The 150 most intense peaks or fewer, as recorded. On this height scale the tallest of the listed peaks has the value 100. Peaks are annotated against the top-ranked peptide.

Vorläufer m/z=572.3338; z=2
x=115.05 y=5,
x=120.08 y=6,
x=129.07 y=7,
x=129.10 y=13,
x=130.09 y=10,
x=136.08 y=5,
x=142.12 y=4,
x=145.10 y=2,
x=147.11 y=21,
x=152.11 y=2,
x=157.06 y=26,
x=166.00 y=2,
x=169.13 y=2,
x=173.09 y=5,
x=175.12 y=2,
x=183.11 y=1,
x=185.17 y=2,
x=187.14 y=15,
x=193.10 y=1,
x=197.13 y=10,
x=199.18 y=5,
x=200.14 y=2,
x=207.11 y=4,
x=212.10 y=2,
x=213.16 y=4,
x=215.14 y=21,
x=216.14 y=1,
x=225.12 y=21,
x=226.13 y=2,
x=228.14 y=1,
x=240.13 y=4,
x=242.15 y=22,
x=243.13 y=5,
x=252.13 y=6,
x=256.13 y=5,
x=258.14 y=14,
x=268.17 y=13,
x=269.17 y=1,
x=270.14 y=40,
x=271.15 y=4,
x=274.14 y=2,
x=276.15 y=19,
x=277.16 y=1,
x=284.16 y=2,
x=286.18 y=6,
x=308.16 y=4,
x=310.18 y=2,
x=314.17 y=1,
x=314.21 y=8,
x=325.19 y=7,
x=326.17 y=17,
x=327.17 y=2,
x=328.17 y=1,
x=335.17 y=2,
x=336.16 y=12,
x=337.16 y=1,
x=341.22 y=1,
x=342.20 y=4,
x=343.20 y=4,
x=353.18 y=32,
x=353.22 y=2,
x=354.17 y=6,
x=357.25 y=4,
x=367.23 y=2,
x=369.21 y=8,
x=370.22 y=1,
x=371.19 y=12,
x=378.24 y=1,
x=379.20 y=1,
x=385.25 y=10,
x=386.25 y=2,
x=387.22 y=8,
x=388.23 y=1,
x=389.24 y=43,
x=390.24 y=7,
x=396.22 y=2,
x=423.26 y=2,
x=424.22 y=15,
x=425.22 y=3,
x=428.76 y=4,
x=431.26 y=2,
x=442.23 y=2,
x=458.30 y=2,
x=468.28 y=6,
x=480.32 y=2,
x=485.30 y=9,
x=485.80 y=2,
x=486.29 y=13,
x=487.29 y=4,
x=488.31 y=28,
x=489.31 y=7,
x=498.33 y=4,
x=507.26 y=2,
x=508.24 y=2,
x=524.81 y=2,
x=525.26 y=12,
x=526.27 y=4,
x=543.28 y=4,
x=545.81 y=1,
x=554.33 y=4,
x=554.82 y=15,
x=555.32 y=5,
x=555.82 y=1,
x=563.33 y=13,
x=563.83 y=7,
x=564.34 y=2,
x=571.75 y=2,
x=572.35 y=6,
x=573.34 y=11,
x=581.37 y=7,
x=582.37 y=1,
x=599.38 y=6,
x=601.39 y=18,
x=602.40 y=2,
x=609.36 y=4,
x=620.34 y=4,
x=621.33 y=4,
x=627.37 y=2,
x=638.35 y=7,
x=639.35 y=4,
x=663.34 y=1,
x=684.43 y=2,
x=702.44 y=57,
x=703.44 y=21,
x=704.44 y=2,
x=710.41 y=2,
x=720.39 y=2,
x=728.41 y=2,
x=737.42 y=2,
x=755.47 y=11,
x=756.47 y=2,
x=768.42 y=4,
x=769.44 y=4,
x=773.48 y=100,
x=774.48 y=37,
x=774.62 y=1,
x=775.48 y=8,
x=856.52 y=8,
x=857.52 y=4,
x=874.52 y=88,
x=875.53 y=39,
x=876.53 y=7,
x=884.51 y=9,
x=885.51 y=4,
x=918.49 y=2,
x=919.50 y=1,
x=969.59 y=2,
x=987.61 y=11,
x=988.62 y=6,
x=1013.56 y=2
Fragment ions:
y1+ +K	147.11
y2+ +E	276.15
y3+ +L	389.24
y4+ +V	488.31
y5+ +L	601.39
y6+ +T	702.44
y7+ +A	773.48
y8+ +T	874.52
y9+ +L	987.61
b1+ +[Acetyl]-N	157.06
b2+ +L	270.14
b3+ +T	371.19
b4+ +A	442.23
b5+ +T	543.28
y1-H2O+	129.10
y1-NH3+	130.09
y2-H2O+	258.14
y6-H2O+	684.43
y7-H2O+	755.47
y7-H2O++	378.24
y8-H2O+	856.52
y8-H2O++	428.76
y9-H2O++	485.30
b2-H2O+	252.13
b3-H2O+	353.18
b3-NH3+	354.17
b4-H2O+	424.22
b5-H2O+	525.26
b6-H2O+	638.35
b7-H2O+	737.42
a1+	129.07
a2+	242.15
a3+	343.20
parent-H2O++	563.33
internal TA-CO	145.10
internal TA	173.09
internal LV-CO	185.17
internal LT-CO	187.14
internal LT-H2O	197.13
internal LV	213.16
internal LT	215.14
internal LE-H2O	225.12
internal LE	243.13
internal TAT-H2O	256.13
internal LTA-H2O	268.17
internal TAT	274.14
internal LTA	286.18
internal TLV	314.21
internal VLE	342.20
internal ATLV	385.25
internal LTAT	387.22
internal LT M+1	216.14
internal LE-H2O M+1	226.13
internal LTA-H2O M+1	269.17
b2+ M+1	271.15
y2+ M+1	277.16
internal ATLV M+1	386.25
internal LTAT M+1	388.23
y3+ M+1	390.24
b4-H2O+ M+1	425.22
y9-H2O++ M+1	485.80
y4+ M+1	489.31
b5-H2O+ M+1	526.27
parent-H2O++ M+1	563.83
y5+ M+1	602.40
b6-H2O+ M+1	639.35
y6+ M+1	703.44
y6+ M+2	704.44
y7-H2O+ M+1	756.47
y7+ M+1	774.48
y7+ M+2	775.48
y8-H2O+ M+1	857.52
y8+ M+1	875.53
y8+ M+2	876.53
y9+ M+1	988.62
Sequence: [Acetyl]-NLTATLVLEK
Posterior probability: 99%
Formula: C51H90N12O17
Matched intensity: 78%
Backbone bonds with an ion: 9 of 9
Protein: HAUS augmin-like complex subunit 1 (HAUS1, Q96CS2)
Protein positions: 146-155

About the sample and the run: Taxonomy: Homo sapiens. Proteins were subjected to digestion with trypsin. Ion dissociation was performed by HCD.